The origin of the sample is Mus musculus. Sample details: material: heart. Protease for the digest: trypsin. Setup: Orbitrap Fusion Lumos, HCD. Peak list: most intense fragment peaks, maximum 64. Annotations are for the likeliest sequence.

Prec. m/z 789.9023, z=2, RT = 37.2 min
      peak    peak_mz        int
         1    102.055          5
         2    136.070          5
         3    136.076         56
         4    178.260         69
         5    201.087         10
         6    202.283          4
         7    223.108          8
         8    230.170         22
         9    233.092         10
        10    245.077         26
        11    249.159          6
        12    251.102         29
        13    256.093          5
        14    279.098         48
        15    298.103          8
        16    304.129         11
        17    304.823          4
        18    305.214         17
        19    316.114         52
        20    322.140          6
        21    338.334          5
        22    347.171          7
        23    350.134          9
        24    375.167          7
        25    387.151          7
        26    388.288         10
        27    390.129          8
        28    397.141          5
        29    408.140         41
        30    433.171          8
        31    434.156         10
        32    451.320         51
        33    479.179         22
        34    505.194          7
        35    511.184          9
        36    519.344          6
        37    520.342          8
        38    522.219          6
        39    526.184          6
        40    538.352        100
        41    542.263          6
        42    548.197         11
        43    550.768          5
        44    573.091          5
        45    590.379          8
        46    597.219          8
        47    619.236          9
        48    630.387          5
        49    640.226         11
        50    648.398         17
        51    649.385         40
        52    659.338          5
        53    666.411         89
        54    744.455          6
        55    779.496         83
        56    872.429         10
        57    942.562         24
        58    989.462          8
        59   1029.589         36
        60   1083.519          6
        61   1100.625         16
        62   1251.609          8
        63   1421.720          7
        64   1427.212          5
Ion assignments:
- 102.055: E immonium
- 136.076: Y immonium
- 201.087: int EA
- 245.077: int DE
- 251.102: a2
- 279.098: b2
- 298.103: int DEA-18
- 304.129: int ASY-18
- 305.214: cleaved tag
- 316.114: int DEA
- 322.140: int ASY
- 387.151: int DEAA
- 390.129: b3-18
- 408.140: b3
- 451.320: y1
- 479.179: b4
- 520.342: y2-18
- 538.352: y2
- 619.236: b6-18
- 648.398: y3-18
- 649.385: y3-17
- 666.411: y3
- 779.496: y4
- 942.562: y5
- 1029.589: y6
- 1100.625: y7
Suggested sequence: YDEAASYIQSK(tmtpro) - near certain, 99%
Theoretical neutral mass: 1577.7898 Da | Precursor error: +0.2 ppm | Share of listed intensity explained: 70% | Backbone bonds with an ion: 9 of 10 | From protein: Guanine nucleotide-binding protein G(i) subunit alpha-2 (Gnai2, P08752) | Position in protein: 297-307 | Order taken from the database: Y1-D2